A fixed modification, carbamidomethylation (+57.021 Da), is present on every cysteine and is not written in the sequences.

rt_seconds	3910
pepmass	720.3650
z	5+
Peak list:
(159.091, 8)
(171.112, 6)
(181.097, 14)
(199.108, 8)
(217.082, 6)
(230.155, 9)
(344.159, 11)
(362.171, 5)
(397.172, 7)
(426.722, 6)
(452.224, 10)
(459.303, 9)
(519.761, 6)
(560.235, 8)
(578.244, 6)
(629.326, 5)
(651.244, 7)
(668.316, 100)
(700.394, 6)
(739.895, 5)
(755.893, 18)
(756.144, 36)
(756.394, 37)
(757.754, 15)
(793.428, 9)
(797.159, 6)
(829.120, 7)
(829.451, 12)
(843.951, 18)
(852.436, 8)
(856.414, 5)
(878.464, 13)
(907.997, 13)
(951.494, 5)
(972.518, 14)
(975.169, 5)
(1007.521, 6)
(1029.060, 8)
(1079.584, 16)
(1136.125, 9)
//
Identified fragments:
m/z 171.112: PT-CO internal
m/z 181.097: PT-H2O internal
m/z 199.108: PT internal
m/z 217.082: b2
m/z 230.155: y4++
m/z 344.159: PTY-H2O internal
m/z 362.171: PTY internal
m/z 397.172: b4-H2O
m/z 459.303: y4
m/z 560.235: b5-H2O
m/z 578.244: b5
m/z 651.244: PAGYM(+15.99)D internal
m/z 700.394: y11++
m/z 757.754: y19+++
m/z 793.428: y13++
m/z 829.120: y21+++
m/z 829.451: y21+++ isotope
m/z 843.951: y14++
m/z 907.997: y15++
m/z 951.494: y24+++
m/z 972.518: y16++
m/z 975.169: y25+++
m/z 1007.521: y26+++
m/z 1029.060: y17++
m/z 1079.584: y18++
m/z 1136.125: y19++
Peptide: TDPTYPAGYM(+15.99)DVITLEKTGEFFRLVYDVKGR
How sure: 0.90
Modifications: oxidation on M10; Chemical formula: C164H249N39O50S; Theoretical neutral mass: 3596.7861 Da; Precursor error: +0.7 ppm; Bond coverage: 14 of 30; Measured neutral mass: 3596.789 Da

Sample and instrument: Source organism: Drosophila melanogaster. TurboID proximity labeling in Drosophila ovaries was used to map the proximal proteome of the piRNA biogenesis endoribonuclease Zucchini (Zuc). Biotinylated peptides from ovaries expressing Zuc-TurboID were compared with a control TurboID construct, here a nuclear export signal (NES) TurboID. Recorded for this sample: material: ovary; extract: streptavidin-enriched biotinylated peptides. Protease for the digest: trypsin. For these measurements the instrument was Orbitrap Eclipse and fragmentation was done by HCD.